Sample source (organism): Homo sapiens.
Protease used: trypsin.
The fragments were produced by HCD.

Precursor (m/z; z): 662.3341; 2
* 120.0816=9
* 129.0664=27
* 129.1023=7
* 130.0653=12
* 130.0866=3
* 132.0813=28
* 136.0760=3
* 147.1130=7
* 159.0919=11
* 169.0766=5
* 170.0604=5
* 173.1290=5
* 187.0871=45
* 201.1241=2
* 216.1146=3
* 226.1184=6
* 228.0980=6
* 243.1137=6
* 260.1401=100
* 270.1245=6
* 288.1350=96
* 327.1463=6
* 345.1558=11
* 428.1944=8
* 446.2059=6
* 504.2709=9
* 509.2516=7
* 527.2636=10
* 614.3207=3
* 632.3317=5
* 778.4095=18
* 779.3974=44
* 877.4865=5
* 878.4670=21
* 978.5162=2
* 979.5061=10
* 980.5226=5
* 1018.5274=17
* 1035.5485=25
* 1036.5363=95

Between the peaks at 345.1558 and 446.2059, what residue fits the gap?
Delta = 101.0501; match: threonine (T) (residue mass 101.0477).

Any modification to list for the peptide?
Yes, as follows: deamidation on N10.

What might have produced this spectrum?
TWGTVFQELN(+0.98)K, probability 0.95

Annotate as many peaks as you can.
m/z 120.0816: imm. F
m/z 129.1023: y1-H2O
m/z 130.0866: y1-NH3
m/z 147.1130: y1
m/z 159.0919: imm. W
m/z 173.1290: int(TV-CO)
m/z 201.1241: int(TV)
m/z 260.1401: a2
m/z 270.1245: b2-H2O
m/z 288.1350: b2
m/z 327.1463: b3-H2O
m/z 345.1558: b3
m/z 428.1944: b4-H2O
m/z 446.2059: b4
m/z 504.2709: y4
m/z 527.2636: b5-H2O
m/z 614.3207: y5-H2O
m/z 632.3317: y5
m/z 779.3974: y6
m/z 878.4670: y7
m/z 979.5061: y8
m/z 1018.5274: y9-H2O
m/z 1036.5363: y9